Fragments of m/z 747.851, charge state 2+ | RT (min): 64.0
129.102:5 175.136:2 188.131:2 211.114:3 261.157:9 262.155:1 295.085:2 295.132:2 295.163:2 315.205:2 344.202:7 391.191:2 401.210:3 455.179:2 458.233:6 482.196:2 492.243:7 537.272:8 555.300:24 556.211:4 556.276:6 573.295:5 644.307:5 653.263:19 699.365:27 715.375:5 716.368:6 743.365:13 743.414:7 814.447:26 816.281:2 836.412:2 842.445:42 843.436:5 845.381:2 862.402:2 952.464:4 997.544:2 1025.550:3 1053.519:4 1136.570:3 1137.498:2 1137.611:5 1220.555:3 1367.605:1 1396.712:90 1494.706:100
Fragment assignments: 261.157 -> y3 +GGK; 556.211 -> y6 +GGT(ph); 653.263 -> y7 +P; 952.464 -> y10 +TVV; 644.307 -> b6; 743.365 -> b7 +V; 842.445 -> b8 +V; 1053.519 -> b11 +PGG; 129.102 -> y1-H2O; 401.210 -> y5-H3PO4; 458.233 -> y6-H3PO4; 1136.570 -> b12-H3PO4; 715.375 -> a7; 814.447 -> a8
First choice: AREGETVVPGGT(ph)GGK
Conf.: 99%
Modified residues: phosphorylation on T12 | Elemental formula: C58H100N19O25P | Explained intensity: 30% | Neutral mass: 1493.687 Da

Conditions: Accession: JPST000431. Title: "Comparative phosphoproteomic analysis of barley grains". Sample details: organism: Hordeum vulgare; material: seed embryo; extract: phosphopeptide enrichment (HAMMOC). Protein cleavage by trypsin. Measurements were performed with TripleTOF 5600 as the instrument.